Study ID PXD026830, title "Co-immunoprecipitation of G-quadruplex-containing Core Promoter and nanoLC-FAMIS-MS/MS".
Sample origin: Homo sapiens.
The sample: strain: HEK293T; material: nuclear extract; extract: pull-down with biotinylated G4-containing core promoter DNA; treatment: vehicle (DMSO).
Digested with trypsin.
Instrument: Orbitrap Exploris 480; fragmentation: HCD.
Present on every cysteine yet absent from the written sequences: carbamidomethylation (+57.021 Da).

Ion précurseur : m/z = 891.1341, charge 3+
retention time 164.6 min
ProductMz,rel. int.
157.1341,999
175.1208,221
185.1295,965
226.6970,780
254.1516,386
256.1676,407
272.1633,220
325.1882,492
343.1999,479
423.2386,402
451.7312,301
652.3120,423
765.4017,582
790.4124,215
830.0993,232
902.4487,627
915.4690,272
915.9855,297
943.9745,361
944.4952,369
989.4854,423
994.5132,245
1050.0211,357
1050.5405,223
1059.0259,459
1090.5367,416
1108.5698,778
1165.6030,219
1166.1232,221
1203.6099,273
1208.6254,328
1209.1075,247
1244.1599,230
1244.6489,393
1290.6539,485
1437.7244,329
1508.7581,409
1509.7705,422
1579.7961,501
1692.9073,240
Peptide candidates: {"AIASLVETGHLAAFSLTSHLNDTFR": "99%"}
Modified residues: none; Error: +1.5 ppm; Backbone bonds with an ion: 21 of 24; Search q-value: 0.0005; From protein: Protein RRP5 homolog (PDCD11, Q14690); Observed mass: 2670.380 Da; Residues the ladder does not order: A1-I2, N21-D22, T23-F24
Annotated peaks: y1 +R = 175.1208, y3 +TF = 423.2386, y5 +ND = 652.3120, y6 +L = 765.4017, y7 +H = 902.4487, y7^2+ = 451.7312, y8 +S = 989.4854, y9 +T = 1090.5367, y10 +L = 1203.6099, y11 +S = 1290.6539, y12 +F = 1437.7244, y13 +A = 1508.7581, y14 +A = 1579.7961, y14^2+ = 790.4124, y15 +L = 1692.9073, y16^2+ +H = 915.4690, y17^2+ +G = 943.9745, y18^2+ +T = 994.5132, y19^2+ +E = 1059.0259, y20^2+ +V = 1108.5698, y22^2+ +SL = 1208.6254, y23^2+ +A = 1244.1599, b2 +AI = 185.1295, b3 +A = 256.1676, b4 +S = 343.1999, y19-18^2+ = 1050.0211, b4-18 = 325.1882, a2 = 157.1341, int. IAS-18 = 254.1516, int. IAS = 272.1633, y13 M+1 = 1509.7705